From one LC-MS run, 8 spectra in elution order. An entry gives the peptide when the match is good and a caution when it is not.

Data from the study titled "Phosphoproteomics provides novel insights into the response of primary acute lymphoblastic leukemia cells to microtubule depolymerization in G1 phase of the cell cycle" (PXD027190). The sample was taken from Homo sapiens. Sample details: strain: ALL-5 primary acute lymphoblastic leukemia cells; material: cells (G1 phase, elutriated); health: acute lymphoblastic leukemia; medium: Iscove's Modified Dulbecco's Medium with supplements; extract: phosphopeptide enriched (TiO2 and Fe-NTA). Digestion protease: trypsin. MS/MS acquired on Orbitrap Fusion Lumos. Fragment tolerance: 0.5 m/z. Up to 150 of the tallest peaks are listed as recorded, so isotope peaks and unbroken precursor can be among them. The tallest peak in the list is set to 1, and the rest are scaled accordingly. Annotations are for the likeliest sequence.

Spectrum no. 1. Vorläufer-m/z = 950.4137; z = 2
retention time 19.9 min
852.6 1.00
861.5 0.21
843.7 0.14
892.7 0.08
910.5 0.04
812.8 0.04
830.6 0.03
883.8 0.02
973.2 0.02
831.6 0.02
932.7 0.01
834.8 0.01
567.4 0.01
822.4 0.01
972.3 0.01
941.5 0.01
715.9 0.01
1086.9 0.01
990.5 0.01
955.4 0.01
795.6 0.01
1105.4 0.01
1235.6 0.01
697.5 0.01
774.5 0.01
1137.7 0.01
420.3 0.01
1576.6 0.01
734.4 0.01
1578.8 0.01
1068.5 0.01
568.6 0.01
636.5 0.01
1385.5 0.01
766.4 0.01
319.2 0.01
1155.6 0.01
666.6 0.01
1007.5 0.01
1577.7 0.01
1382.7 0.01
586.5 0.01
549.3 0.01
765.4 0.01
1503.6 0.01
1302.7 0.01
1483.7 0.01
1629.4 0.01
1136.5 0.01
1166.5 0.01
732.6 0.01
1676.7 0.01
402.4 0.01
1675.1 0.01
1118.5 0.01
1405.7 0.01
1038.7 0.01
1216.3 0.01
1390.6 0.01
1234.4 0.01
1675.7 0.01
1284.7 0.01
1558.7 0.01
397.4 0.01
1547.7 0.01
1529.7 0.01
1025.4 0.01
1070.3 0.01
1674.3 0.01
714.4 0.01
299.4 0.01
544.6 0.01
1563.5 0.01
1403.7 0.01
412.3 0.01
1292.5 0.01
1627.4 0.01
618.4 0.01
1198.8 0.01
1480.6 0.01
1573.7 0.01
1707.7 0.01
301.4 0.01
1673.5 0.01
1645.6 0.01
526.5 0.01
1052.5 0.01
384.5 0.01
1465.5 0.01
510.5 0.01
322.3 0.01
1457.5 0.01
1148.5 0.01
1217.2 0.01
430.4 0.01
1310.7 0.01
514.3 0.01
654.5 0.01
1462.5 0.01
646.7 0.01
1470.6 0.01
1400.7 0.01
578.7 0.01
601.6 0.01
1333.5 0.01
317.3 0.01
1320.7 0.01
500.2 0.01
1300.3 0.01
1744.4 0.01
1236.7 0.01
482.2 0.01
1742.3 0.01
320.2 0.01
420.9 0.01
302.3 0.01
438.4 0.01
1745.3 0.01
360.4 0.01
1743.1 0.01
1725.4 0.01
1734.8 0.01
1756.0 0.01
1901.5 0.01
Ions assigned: 697.5 -> b4-H3PO4, 812.8 -> b5-H3PO4, 910.5 -> b5
Sequence: (tmt)-S(ph)LREDQQS(ph)FTGSR
Est. probability: 0.35
Lower-ranked matches: (tmt)-S(ph)LREDQQSFTGS(ph)R 0.15
Same sequence; the site is what is uncertain.

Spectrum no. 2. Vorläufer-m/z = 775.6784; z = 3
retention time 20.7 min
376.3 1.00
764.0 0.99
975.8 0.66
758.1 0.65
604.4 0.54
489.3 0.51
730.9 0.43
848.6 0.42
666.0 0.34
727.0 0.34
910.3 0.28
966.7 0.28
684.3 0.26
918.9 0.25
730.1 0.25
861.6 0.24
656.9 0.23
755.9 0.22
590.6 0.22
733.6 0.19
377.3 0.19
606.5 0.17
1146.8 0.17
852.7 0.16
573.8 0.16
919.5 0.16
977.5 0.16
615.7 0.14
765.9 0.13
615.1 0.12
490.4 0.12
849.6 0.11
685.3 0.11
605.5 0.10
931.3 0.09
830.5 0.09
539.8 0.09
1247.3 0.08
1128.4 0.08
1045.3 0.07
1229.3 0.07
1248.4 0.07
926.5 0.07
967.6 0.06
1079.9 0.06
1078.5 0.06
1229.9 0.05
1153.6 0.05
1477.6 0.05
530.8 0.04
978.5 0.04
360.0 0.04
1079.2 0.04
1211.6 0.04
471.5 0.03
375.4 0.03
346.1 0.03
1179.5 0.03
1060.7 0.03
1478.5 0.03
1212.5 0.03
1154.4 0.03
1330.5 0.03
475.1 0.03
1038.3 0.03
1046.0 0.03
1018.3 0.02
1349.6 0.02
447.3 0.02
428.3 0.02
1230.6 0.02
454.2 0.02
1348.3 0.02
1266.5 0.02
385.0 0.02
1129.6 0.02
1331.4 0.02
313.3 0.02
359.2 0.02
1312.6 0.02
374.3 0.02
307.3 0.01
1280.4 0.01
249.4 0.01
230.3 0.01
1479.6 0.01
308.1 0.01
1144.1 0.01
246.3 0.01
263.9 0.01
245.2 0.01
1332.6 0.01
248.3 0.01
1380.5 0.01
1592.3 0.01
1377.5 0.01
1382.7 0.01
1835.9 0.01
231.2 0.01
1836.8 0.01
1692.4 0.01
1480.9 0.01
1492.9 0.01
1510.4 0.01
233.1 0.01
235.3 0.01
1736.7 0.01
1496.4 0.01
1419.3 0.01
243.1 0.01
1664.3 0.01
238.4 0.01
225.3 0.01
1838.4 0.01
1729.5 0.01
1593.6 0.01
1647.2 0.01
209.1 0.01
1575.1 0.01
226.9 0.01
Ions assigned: 376.3 -> y1, 377.3 -> y1 isotope, 454.2 -> b2, 471.5 -> y2-H2O, 489.3 -> y2, 490.4 -> y2 isotope, 539.8 -> y7²⁺, 573.8 -> b8²⁺, 590.6 -> y8²⁺, 604.4 -> y3, 605.5 -> y3 isotope, 666.0 -> b10-H2O²⁺, 684.3 -> b4, 685.3 -> b4 isotope, 733.6 -> y4, 830.5 -> y5-H2O, 848.6 -> y5, 849.6 -> y5 isotope, 852.7 -> b13-H2O²⁺, 861.6 -> b13²⁺, 910.3 -> b14-H2O²⁺ or b14-NH3²⁺, 918.9 -> b14²⁺, 926.5 -> b15-H3PO4²⁺, 931.3 -> b6, 966.7 -> b15-H2O²⁺, 975.8 -> b15²⁺, 977.5 -> y6, 978.5 -> y6 isotope, 1045.3 -> b7, 1060.7 -> y7-H2O, 1078.5 -> y7, 1128.4 -> b8-H2O, 1179.5 -> y8, 1230.6 -> b9-NH3, 1247.3 -> b9, 1248.4 -> b9 isotope, 1330.5 -> b10-H2O, 1331.4 -> b10-H2O isotope, 1477.6 -> b11, 1478.5 -> b11 isotope
Sequence: (tmt)-GS(ph)TESC(cam)NTTTEDEDLK(tmt)
Est. probability: 0.50
Lower-ranked matches: (tmt)-GST(ph)ESC(cam)NTTTEDEDLK(tmt) 0.25; (tmt)-GSTES(ph)C(cam)NTTTEDEDLK(tmt) 0.20
Same sequence; the site is what is uncertain.

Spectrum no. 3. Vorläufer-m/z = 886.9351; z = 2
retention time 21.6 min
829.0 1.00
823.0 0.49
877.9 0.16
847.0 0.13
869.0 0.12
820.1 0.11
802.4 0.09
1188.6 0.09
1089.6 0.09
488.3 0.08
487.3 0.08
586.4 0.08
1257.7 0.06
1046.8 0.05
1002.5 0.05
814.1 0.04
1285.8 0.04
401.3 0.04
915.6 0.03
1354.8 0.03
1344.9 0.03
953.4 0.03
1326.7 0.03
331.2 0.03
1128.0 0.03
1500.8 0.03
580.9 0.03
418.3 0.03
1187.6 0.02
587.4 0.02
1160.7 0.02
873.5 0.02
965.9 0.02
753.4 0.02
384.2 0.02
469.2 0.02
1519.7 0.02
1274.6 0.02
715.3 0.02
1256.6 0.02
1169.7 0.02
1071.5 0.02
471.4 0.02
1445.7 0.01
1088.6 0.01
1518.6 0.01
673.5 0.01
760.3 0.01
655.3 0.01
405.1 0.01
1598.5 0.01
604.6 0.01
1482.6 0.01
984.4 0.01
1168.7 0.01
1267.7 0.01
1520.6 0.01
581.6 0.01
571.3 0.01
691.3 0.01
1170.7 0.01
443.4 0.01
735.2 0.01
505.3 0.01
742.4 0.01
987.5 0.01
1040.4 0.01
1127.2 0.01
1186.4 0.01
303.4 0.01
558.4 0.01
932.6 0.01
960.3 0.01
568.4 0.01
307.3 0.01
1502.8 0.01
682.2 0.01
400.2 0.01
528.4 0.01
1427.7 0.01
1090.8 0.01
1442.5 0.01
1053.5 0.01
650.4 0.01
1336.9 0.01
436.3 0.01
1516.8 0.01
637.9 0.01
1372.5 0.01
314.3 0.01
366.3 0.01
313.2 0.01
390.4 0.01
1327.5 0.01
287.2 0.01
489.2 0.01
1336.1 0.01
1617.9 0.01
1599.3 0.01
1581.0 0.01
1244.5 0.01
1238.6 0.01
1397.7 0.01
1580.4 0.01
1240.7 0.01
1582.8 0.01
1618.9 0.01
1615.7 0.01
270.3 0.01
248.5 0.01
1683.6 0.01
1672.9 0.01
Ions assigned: 331.2 -> b1, 401.3 -> y3, 418.3 -> b2, 487.3 -> b3-H3PO4, 488.3 -> y4, 489.2 -> y4 isotope, 586.4 -> b4-H3PO4, 673.5 -> b5-H3PO4, 753.4 -> b5-H2O, 802.4 -> y7, 873.5 -> b7-H3PO4, 877.9 -> p-H2O²⁺, 915.6 -> y8, 953.4 -> b7-H2O, 1002.5 -> y9, 1088.6 -> b9-H3PO4, 1089.6 -> y10, 1187.6 -> b10-H3PO4, 1188.6 -> y11, 1285.8 -> b10, 1500.8 -> b13-H3PO4
Sequence: (tmt)-TSS(ph)VSSISQVSPER
Est. probability: 0.90
Lower-ranked matches: (tmt)-TSSVS(ph)SISQVSPER 0.05
Same sequence; the site is what is uncertain.
Molecular formula: C67[13C]4H123N19[15N]O30P | Precursor mass error: +0.0 ppm | Matched intensity: 27%

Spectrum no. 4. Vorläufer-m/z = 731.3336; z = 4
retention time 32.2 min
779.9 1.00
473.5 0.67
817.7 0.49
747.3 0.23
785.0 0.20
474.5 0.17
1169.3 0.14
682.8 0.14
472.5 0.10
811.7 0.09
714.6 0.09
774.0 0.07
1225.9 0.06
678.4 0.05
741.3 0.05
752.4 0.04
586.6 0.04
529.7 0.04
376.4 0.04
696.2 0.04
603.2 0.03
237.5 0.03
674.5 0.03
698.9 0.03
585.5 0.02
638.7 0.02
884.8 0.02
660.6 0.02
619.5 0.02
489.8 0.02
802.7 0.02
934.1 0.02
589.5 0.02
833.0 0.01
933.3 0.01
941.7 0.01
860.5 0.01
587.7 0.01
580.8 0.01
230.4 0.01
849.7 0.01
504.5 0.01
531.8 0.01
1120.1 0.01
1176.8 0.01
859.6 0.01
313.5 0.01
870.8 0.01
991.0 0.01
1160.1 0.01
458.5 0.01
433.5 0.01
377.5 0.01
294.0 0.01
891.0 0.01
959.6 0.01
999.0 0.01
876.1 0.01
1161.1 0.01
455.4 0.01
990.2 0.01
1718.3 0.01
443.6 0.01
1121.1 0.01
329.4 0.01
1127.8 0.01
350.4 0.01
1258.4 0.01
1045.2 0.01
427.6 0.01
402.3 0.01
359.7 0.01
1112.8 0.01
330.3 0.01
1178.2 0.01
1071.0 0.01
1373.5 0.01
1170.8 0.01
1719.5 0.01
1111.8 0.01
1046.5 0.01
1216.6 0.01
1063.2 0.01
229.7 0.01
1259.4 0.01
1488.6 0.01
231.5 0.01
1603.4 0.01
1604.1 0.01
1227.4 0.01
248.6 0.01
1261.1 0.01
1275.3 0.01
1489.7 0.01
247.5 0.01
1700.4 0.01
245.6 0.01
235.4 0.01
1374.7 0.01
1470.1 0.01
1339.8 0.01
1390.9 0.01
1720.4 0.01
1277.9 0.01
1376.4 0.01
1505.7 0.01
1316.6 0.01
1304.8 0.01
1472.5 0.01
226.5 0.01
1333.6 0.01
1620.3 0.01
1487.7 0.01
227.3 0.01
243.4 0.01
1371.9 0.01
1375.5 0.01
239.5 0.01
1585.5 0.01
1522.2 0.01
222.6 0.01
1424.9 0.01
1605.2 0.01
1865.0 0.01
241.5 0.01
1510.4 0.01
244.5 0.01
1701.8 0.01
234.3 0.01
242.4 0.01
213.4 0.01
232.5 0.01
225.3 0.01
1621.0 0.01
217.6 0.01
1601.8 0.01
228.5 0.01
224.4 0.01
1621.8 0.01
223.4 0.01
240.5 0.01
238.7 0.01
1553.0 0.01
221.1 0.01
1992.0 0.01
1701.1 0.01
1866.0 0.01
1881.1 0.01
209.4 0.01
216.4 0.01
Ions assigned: 237.5 -> y2²⁺, 376.4 -> y1, 377.5 -> y1 isotope, 472.5 -> y4²⁺, 473.5 -> y2, 474.5 -> y2 isotope, 529.7 -> y5²⁺, 586.6 -> y3, 587.7 -> y3 isotope, 603.2 -> y6²⁺, 678.4 -> b9-H2O²⁺, 696.2 -> b10-H3PO4²⁺, 747.3 -> b15-H3PO4³⁺, 752.4 -> b4, 779.9 -> b15³⁺, 785.0 -> b16-H3PO4³⁺, 1169.3 -> b15²⁺
Sequence: (tmt)-VEMYS(ph)GS(ph)DDDDDFNK(tmt)LPK(tmt)
Est. probability: 0.85
Lower-ranked matches: (tmt)-VEMY(ph)S(ph)GSDDDDDFNK(tmt)LPK(tmt) 0.10
Same sequence; the site is what is uncertain.
Molecular formula: C112[13C]12H193N24[15N]3O47P2S | Precursor mass error: +0.0 ppm | Matched intensity: 65%

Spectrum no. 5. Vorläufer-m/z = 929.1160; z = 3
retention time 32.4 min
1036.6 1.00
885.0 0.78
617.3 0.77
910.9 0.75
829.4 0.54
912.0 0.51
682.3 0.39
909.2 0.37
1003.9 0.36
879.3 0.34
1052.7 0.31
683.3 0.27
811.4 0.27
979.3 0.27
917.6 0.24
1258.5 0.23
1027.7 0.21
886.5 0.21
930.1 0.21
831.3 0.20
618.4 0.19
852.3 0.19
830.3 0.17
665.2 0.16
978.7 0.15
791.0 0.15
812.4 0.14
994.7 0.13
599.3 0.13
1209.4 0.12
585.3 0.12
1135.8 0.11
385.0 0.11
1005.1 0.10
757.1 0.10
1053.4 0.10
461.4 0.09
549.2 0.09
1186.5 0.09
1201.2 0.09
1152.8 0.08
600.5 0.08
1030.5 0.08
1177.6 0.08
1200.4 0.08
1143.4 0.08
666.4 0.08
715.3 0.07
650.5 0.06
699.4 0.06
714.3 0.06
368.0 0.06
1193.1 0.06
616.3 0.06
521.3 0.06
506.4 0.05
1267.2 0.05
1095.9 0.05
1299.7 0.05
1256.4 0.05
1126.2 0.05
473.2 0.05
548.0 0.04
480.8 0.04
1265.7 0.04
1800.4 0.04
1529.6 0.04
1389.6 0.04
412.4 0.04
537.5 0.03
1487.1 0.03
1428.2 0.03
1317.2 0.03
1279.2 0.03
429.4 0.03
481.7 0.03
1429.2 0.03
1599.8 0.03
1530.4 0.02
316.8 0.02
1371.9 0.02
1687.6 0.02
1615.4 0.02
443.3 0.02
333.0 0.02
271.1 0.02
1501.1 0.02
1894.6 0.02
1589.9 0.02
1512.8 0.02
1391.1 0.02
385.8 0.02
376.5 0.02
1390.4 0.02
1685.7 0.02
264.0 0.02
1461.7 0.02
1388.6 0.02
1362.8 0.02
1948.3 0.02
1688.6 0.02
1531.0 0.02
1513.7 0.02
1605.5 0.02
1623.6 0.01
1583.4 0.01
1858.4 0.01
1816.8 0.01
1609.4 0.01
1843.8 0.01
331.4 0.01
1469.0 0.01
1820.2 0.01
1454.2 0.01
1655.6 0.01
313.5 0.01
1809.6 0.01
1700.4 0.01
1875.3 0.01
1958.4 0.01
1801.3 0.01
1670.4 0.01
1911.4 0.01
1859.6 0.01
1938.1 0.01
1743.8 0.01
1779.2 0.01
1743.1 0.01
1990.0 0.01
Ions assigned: 271.1 -> y2, 385.0 -> y3, 385.8 -> y3 isotope, 443.3 -> b3-H2O, 461.4 -> b3, 585.3 -> y5, 617.3 -> b5-H3PO4, 618.4 -> b5-H3PO4 isotope, 650.5 -> y9²⁺, 665.2 -> y6-NH3, 682.3 -> y6, 714.3 -> b6-H3PO4, 715.3 -> b5, 811.4 -> y7-H2O, 829.4 -> y7, 830.3 -> y7 isotope, 852.3 -> b20-H3PO4³⁺, 885.0 -> b20³⁺, 886.5 -> y13²⁺, 979.3 -> b14²⁺, 1003.9 -> b15-H3PO4²⁺, 1052.7 -> b15²⁺, 1095.9 -> b17-H3PO4²⁺, 1135.8 -> b17-H2O²⁺, 1143.4 -> b9, 1186.5 -> y8, 1201.2 -> b18²⁺, 1209.4 -> b19-H3PO4²⁺, 1256.4 -> b10, 1258.5 -> b19²⁺, 1299.7 -> y9, 1388.6 -> b12-H3PO4, 1599.8 -> b13
Sequence: (tmt)-SGSSS(ph)PDSEITELK(tmt)FPSINHD
Est. probability: 0.55
Lower-ranked matches: (tmt)-SGSSSPDS(ph)EITELK(tmt)FPSINHD 0.35; (tmt)-SGSS(ph)SPDSEITELK(tmt)FPSINHD 0.10
Same sequence; the site is what is uncertain.

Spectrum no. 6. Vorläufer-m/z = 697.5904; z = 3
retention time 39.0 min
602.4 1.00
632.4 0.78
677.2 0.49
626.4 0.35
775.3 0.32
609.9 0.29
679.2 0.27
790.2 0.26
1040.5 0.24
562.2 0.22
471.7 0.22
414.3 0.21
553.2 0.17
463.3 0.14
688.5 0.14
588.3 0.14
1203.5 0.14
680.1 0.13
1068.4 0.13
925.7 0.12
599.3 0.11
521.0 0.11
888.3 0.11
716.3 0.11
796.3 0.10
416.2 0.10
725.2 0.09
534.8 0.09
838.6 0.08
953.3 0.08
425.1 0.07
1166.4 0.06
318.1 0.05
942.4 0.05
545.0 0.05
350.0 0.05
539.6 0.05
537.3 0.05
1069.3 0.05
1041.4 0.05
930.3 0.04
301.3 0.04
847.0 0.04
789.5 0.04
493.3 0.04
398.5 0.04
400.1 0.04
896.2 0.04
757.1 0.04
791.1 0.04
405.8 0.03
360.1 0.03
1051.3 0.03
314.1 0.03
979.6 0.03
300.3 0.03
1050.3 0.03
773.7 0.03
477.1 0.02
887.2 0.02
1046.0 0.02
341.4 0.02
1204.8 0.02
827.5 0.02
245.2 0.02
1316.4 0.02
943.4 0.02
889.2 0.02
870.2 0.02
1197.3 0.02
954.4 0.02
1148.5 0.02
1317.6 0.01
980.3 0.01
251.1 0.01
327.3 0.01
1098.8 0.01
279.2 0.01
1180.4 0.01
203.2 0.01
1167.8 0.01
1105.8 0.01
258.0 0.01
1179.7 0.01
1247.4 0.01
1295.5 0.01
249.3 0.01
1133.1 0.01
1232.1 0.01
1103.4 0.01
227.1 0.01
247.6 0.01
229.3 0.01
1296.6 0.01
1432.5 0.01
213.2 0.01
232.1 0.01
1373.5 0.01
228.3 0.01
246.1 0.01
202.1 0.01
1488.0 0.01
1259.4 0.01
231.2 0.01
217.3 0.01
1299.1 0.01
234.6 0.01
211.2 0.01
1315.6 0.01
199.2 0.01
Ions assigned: 318.1 -> y3-H3PO4, 414.3 -> b6-H3PO4²⁺, 416.2 -> y3, 463.3 -> b6²⁺, 471.7 -> b7-H3PO4²⁺, 521.0 -> b7²⁺, 545.0 -> y4, 553.2 -> b8-H3PO4²⁺, 562.2 -> y5-H3PO4, 602.4 -> b8²⁺, 609.9 -> b9-H3PO4²⁺, 677.2 -> y6-H3PO4, 716.3 -> b10²⁺, 725.2 -> b4 or b11-H3PO4²⁺, 757.1 -> y6-H2O, 775.3 -> y6, 789.5 -> b12-H3PO4²⁺, 790.2 -> y7-H3PO4, 791.1 -> y7-H3PO4 isotope, 796.3 -> b5, 827.5 -> b6-H3PO4, 838.6 -> b12²⁺, 847.0 -> b13-H3PO4²⁺, 888.3 -> y7, 889.2 -> y7 isotope, 896.2 -> b13²⁺, 925.7 -> b6, 942.4 -> b7-H3PO4, 943.4 -> b7-H3PO4 isotope, 953.3 -> y8-H3PO4, 954.4 -> y8-H3PO4 isotope, 979.6 -> b14²⁺, 1040.5 -> b7, 1041.4 -> b7 isotope, 1051.3 -> y8, 1068.4 -> y9-H3PO4, 1069.3 -> y9-H3PO4 isotope, 1166.4 -> y9, 1203.5 -> b8, 1316.4 -> b9, 1317.6 -> b9 isotope
Sequence: (tmt)-T(ph)LSNAEDYLDDEDS(ph)D
Est. probability: 0.55
Lower-ranked matches: (tmt)-TLS(ph)NAEDYLDDEDS(ph)D 0.45
Same sequence; the site is what is uncertain.

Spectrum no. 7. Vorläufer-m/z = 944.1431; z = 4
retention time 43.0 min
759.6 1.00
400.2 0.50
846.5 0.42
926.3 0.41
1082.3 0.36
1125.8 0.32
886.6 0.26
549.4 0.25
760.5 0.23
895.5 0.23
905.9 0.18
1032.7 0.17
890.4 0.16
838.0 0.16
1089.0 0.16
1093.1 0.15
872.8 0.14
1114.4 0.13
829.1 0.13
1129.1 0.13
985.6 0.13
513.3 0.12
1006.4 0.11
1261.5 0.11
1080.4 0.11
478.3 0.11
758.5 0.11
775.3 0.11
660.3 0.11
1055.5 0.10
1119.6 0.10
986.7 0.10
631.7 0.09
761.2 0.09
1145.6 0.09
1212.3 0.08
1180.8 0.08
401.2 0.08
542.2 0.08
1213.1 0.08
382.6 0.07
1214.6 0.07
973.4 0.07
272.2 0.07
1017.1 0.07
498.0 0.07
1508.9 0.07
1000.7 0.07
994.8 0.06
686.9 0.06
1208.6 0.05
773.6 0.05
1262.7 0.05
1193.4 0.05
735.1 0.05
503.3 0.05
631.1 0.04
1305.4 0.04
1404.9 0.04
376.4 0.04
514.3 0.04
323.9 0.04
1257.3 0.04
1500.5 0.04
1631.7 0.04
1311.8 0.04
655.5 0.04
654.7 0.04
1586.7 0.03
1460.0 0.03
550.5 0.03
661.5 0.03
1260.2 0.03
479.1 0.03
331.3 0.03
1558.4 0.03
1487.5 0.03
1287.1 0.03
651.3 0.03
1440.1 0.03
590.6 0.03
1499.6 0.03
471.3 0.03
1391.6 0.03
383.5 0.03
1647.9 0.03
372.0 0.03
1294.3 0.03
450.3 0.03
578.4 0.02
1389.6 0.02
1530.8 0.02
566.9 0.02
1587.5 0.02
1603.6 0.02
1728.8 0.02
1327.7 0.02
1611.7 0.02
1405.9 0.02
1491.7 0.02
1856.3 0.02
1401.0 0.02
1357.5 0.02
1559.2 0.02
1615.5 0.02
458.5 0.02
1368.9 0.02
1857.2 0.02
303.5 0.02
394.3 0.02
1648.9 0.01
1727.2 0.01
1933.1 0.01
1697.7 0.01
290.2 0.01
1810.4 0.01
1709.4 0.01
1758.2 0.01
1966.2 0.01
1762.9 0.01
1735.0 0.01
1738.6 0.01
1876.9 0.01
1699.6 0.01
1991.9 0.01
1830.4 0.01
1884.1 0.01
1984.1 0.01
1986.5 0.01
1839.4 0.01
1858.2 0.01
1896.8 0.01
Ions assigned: 272.2 -> y2, 331.3 -> b1, 400.2 -> y3, 401.2 -> y3 isotope, 450.3 -> a2, 478.3 -> b2, 479.1 -> b2 isotope, 513.3 -> y4, 514.3 -> y4 isotope, 549.4 -> b3, 550.5 -> b3 isotope, 651.3 -> y10²⁺, 660.3 -> y5, 661.5 -> y5 isotope, 758.5 -> y6-NH3, 759.6 -> b5, 760.5 -> b5 isotope, 775.3 -> y6, 985.6 -> b7, 986.7 -> b7 isotope, 1006.4 -> y16²⁺, 1032.7 -> b16²⁺, 1082.3 -> b17²⁺, 1119.6 -> y18-H2O²⁺, 1508.9 -> b24-H3PO4²⁺, 1611.7 -> y12, 1647.9 -> b12, 1648.9 -> b12 isotope, 1762.9 -> b13, 1896.8 -> y15
Sequence: (tmt)-TFAPLPEFEQEEDDGEVT(ph)EDS(ph)DEDFIQPR
Est. probability: 0.99
Molecular formula: C154[13C]4H232N35[15N]O67P2 | Precursor mass error: -0.0 ppm | Matched intensity: 40%

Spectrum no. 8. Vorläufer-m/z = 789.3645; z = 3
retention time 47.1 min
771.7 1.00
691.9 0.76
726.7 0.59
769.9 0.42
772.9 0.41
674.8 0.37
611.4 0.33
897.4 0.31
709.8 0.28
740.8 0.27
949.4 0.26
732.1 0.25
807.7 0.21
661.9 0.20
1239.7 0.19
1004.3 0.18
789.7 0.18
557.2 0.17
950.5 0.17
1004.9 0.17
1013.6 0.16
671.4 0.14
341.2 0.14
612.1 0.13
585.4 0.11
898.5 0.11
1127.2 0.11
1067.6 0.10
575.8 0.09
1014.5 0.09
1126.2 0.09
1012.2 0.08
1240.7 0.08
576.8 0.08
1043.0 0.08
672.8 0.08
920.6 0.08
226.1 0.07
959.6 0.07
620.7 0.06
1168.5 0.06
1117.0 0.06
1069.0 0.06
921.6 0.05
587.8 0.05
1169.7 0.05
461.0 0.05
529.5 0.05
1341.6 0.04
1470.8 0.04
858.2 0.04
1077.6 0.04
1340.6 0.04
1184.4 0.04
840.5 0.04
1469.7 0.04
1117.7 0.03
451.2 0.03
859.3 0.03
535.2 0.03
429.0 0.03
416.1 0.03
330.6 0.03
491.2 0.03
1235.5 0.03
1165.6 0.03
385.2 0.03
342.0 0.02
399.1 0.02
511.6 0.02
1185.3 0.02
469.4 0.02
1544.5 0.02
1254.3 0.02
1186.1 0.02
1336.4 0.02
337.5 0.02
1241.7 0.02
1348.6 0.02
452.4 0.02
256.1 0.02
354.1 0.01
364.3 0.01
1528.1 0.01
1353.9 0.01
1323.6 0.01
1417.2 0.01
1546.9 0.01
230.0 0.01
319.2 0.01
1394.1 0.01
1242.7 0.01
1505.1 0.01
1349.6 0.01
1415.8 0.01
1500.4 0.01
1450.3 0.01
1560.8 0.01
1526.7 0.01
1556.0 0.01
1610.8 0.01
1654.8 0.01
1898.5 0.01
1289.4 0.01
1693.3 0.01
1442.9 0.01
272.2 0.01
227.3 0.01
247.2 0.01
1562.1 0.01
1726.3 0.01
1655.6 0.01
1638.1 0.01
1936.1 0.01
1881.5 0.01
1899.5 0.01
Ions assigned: 226.1 -> y2-H2O, 341.2 -> y3, 451.2 -> y4-H2O, 529.5 -> b3, 611.4 -> b9-H2O²⁺, 620.7 -> b9²⁺, 661.9 -> b10-H2O²⁺, 726.7 -> b11-H2O²⁺, 840.5 -> y6, 897.4 -> y7, 898.5 -> y7 isotope, 920.6 -> b6, 921.6 -> b6 isotope, 949.4 -> b14²⁺, 1004.9 -> b15-H2O²⁺ or b15-NH3²⁺, 1013.6 -> b15²⁺, 1067.6 -> b7, 1117.0 -> b17-H2O²⁺, 1126.2 -> b17²⁺, 1168.5 -> b8, 1169.7 -> b8 isotope, 1239.7 -> b9, 1240.7 -> b9 isotope, 1340.6 -> b10, 1469.7 -> b11
Sequence: (tmt)-SVLEDFFTATEGQY(ph)QPQP
Est. probability: 0.80
Lower-ranked matches: (tmt)-SVLEDFFTAT(ph)EGQYQPQP 0.05
Same sequence; the site is what is uncertain.